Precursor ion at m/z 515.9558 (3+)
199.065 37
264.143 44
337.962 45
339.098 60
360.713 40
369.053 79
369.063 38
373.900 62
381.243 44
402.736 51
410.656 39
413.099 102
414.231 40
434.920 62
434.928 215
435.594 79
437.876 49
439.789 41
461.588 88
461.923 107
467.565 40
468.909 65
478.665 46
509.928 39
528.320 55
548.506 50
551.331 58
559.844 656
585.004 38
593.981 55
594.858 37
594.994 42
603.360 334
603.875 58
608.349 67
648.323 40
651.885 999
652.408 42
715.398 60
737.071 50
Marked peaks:
434.928 y12+++
551.331 y10-NH3++
559.844 y10++
594.858 y11-NH3++
603.360 y11++
651.885 y12++
Candidate: ENPSPQAPARRLLP
Estimated probability: 0.60
Other possibilities: something else [0.40]
Precursor neutral mass: 1544.846 Da

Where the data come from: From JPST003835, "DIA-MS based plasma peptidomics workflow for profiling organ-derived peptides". Sample source (organism): Mus musculus. Recorded for this sample: material: cerebellum; extract: endogenous peptide extract. No protease was added before measurement. Data were collected on timsTOF HT.